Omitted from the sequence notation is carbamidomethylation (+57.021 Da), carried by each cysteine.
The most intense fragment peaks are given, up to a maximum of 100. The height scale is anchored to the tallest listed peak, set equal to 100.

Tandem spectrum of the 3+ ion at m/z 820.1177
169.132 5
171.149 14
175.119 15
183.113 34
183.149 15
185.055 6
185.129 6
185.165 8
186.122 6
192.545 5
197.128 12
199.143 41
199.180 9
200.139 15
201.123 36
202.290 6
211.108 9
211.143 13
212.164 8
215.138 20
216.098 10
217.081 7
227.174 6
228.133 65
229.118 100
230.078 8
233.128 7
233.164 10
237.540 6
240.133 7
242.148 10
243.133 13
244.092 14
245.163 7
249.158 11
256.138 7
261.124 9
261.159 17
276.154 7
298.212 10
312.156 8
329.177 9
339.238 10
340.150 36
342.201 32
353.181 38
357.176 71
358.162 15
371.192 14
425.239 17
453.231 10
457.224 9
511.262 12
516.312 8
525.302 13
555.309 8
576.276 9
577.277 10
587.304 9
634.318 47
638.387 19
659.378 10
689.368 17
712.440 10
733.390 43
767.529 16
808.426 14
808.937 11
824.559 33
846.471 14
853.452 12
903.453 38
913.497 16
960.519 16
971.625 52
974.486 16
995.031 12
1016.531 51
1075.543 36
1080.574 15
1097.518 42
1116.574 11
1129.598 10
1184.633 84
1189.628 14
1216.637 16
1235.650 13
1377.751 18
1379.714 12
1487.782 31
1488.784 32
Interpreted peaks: a(2) = 200.139; b(2)-NH3 = 211.108; b(2) = 228.133; y(2) = 276.154; a(3) = 329.177; int PIK = 339.238; b(3)-NH3 = 340.150; int LID = 342.201; b(3) = 357.176; b(4)-NH3 = 453.231; int PIKGE = 525.302; y(5) = 634.318; int PIKGEL = 638.387; y(6) = 733.390; y(14)++ = 808.426; y(7) = 846.471; y(16)++ = 913.497; y(8) = 960.519; y(17)++ = 995.031; y(9) = 1075.543; y(13) = 1487.782; y(13) isotope = 1488.784
ID: LNEIYPIKGELIDNLVNMLEK
Match confidence: 0.99
Next best: none found
Mods: none | Intensity explained: 32% | Backbone bonds with an ion: 12 of 20 | Source protein: Guanylate cyclase (MEDL_20073, A0A8S3RGD5) | Residues: 1362-1382 | Species: Mytilus edulis

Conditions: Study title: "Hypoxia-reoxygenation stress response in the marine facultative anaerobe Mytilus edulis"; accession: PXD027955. The biological source of the sample is Mytilus edulis. Recorded for this sample: material: digestive gland mitochondria; extract: phosphoprotein enrichment; treatment: normoxic control. Protease for the digest: trypsin. The mass spectrometer was Q Exactive.